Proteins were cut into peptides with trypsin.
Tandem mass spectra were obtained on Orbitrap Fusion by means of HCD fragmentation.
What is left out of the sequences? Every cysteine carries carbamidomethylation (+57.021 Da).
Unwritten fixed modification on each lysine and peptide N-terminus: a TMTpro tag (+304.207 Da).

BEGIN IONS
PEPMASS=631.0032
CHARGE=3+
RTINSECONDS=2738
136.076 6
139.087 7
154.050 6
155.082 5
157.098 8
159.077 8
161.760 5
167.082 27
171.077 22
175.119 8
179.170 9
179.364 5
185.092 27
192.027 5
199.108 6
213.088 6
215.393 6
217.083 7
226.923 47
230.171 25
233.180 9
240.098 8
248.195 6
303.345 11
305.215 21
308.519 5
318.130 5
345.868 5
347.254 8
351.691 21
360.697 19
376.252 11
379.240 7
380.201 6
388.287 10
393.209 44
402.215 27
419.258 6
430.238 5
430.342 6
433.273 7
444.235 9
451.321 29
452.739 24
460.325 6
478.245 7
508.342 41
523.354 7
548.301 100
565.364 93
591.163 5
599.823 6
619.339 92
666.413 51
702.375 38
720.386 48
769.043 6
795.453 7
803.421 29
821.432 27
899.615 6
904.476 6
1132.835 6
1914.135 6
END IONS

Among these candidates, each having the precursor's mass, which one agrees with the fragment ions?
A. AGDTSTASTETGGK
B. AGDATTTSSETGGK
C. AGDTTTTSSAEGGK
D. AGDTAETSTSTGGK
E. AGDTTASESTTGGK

B

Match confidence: firm, 99%
Identified fragments:
159.077	internal TG
217.083	internal SE
305.215	intact tag
318.130	internal SET
376.252	b1
433.273	b2
451.321	y1
508.342	y2
548.301	b3
565.364	y3
619.339	b4
666.413	y4
702.375	b5-H2O
720.386	b5
795.453	y5
803.421	b6-H2O
821.432	b6
904.476	b7-H2O